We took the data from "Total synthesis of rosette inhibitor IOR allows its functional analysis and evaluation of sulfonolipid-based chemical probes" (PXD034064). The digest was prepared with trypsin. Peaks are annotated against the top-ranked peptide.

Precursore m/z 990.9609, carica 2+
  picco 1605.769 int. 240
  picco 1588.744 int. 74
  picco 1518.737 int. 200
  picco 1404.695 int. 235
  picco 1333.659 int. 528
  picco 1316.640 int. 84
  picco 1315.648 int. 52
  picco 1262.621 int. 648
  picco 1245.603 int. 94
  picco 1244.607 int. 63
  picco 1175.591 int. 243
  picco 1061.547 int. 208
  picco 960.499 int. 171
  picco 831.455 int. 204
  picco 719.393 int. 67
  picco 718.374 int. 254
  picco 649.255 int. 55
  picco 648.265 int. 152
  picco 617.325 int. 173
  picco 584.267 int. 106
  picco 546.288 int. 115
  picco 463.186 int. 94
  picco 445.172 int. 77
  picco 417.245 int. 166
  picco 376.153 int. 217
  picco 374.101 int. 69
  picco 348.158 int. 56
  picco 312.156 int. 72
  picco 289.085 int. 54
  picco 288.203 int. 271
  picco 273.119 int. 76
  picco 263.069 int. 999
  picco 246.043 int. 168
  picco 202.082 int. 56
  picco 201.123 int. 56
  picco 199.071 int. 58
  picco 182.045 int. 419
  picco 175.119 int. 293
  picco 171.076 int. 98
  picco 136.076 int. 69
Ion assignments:
y1 +R: 175.119
y2 +I: 288.203
y3 +E: 417.245
y4 +E: 546.288
y5 +A: 617.325
y6 +T: 718.374
y7 +L: 831.455
y8 +E: 960.499
y9 +T: 1061.547
y10 +N: 1175.591
y11 +S: 1262.621
y12 +A: 1333.659
y13 +A: 1404.695
y14 +N: 1518.737
y15 +S: 1605.769
b2 +DM[Oxidation]: 263.069
b3 +L: 376.153
b4 +S: 463.186
b6 +NA: 648.265
y11-H2O: 1244.607
y11-NH3: 1245.603
y12-H2O: 1315.648
y12-NH3: 1316.640
y15-NH3: 1588.744
b2-CH4SO: 199.071
b3-CH4SO: 312.156
b4-H2O: 445.172
b6-CH4SO: 584.267
a3: 348.158
int LS: 201.123
int SN: 202.082
int SNA: 273.119
Top hit: DM[Oxidation]LSNAASNTELTAEEIR
Assignment confidence: very high, 99%
Modified residues: oxidation on M2
Molecular formula: C79H133N23O34S
Precursor error: -1.7 ppm
Explained intensity: 86%
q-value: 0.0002
Protein: Chaperone DnaK (PTSG_10149, F2UQG0)
Position in protein: 606-623
Taxon: Salpingoeca rosetta